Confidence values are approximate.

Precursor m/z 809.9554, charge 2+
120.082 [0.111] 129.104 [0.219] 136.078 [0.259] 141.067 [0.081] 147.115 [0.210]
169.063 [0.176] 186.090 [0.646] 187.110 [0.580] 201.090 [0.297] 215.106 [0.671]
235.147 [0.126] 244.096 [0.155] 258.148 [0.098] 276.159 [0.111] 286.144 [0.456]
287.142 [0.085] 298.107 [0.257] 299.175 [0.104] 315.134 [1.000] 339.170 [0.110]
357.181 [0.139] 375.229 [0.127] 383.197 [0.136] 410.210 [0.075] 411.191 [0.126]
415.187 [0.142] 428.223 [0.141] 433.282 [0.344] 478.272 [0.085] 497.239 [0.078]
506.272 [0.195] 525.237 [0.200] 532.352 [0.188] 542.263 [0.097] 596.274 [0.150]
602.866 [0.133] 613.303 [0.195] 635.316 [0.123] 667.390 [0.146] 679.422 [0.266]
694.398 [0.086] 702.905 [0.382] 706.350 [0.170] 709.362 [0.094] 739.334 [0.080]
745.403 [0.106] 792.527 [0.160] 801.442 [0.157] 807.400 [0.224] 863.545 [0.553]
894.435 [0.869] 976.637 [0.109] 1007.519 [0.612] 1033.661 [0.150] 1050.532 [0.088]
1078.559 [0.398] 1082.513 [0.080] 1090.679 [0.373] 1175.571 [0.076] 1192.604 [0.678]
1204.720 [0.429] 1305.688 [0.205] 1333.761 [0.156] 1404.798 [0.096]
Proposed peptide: DVAENGGIALFVGTKK (99%)
Modifications: none
Calculated mass: 1617.8726 Da
Share of listed intensity explained: 41%
From protein: Small ribosomal subunit protein uS2 (rpsB, A0AAW9K438)
Location: 59-74
Order not fixed by the main ion series: D1-V2, A9-L10, G13-K15
Fragment assignments: 147.115 y1, 433.282 y4, 532.352 y5, 679.422 y6, 863.545 y8, 976.637 y9, 1033.661 y10, 1090.679 y11, 1204.720 y12, 602.866 y12^2+, 1333.761 y13, 667.390 y13^2+, 1404.798 y14, 702.905 y14^2+, 215.106 b2, 286.144 b3, 415.187 b4, 129.104 y1-H2O, 694.398 y14-NH3^2+, 739.334 b8-NH3, 187.110 a2, 258.148 a3, 801.442 precursor-NH3^2+, 299.175 internal-GGIA, 120.082 imm. F
Likely also present: ANELNALSTAEMVEK [z=2] - 186.090 b2, 276.159 y2, 315.134 b3, 375.229 y3, 428.223 b4, 506.272 y4, 542.263 b5, 613.303 b6, 635.316 y5, 706.350 y6, 807.400 y7, 894.435 y8, 1007.519 y9, 1078.559 y10, 1192.604 y11, 1305.688 y12

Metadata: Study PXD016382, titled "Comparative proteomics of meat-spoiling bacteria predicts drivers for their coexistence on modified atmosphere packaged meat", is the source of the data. Recorded for this sample: material: bacterial cells; medium: meat simulation medium; time: exponential growth phase. Proteolysis: trypsin. The peptide ions were fragmented by HCD; the mass spectrometer was Q Exactive HF-X.